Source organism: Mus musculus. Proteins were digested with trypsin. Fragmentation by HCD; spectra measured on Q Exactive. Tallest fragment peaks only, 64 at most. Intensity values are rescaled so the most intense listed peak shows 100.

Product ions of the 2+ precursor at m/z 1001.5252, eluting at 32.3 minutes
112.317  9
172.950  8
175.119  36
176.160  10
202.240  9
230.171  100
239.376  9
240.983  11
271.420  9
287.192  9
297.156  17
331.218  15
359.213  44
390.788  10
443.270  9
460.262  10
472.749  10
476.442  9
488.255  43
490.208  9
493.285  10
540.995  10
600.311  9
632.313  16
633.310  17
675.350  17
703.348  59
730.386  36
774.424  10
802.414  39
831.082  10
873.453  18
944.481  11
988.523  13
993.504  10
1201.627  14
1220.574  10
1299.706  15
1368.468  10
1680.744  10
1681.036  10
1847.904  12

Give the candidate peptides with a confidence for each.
{"(+229.16)-EESGAVAAAASVPAQSTAR": "confident, 99%"}

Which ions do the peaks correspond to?
175.12 y_1+, 230.17 whole tag, 297.16 internal PAQ, 331.22 a_1+, 359.21 b_1+, 460.26 a_2+, 488.26 b_2+, 632.31 b_4+, 675.35 a_5+, 703.35 b_5+, 730.39 y_7+, 774.42 a_6+, 802.41 b_6+, 873.45 b_7+, 944.48 b_8+, 1299.71 y_14+